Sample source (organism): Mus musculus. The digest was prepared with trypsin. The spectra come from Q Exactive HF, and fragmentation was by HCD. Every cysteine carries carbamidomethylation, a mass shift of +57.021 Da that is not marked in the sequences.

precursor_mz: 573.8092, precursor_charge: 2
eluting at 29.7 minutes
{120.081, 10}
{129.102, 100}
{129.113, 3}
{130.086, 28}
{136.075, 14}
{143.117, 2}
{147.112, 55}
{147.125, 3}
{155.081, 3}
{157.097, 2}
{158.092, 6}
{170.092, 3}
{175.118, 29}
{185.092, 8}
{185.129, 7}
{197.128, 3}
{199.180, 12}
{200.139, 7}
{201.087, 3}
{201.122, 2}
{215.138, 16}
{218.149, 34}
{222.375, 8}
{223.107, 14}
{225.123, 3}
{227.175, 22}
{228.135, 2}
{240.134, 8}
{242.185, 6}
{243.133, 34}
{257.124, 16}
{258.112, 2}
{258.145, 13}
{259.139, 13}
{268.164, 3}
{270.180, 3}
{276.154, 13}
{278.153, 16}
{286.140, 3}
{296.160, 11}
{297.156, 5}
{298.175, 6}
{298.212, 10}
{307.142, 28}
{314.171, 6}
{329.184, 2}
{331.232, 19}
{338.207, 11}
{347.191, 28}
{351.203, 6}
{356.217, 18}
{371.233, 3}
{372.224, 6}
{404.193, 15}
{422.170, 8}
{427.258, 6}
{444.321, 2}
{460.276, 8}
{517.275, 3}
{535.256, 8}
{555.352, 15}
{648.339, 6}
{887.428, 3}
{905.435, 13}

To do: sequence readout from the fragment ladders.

With a charge of 2+, the precursor at m/z 573.8092 amounts to 1145.604 Da as a neutral molecule.

y ladder, starting at 19.018 for water plus a proton, read from the C-terminus:
y1 147.112: +128.094 = K
y2 307.142: +160.030 = C(+57.02)
y3 422.170: +115.028 = D
y4 535.256: +113.086 = L/I
y5 648.339: +113.083 = L/I
y7 905.435: +257.096 = perhaps C(+57.02) + P, or E + Q (order unknown)
MH+ - last y ion: 241.18 = perhaps K + L/I (order unknown)

The b ladder begins at 1.007 (a proton) and is read from the N-terminus:
b2 242.185: +241.178 = perhaps K + L/I (order unknown)
b3 371.233: +129.048 = E

The complement of y 648.339 lies 128.05 from b 371.233: Q

These singly charged ions give only part of the sequence: [gap 241.178]EQLLDCK. L = Leu or Ile.

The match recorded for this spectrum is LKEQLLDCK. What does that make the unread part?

241.178 Da is LK, whose residues add up to 241.179.
Peptide mass: 1145.611 Da (calculated).

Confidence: 99%
Annotation: 129.102: y1-H2O, 130.086: y1-NH3, 147.112: y1, 242.185: b2, 298.175: b5-NH3²⁺, 307.142: y2, 371.233: b3, 422.170: y3, 517.275: y8²⁺, 535.256: y4, 648.339: y5, 887.428: y7-H2O, 905.435: y7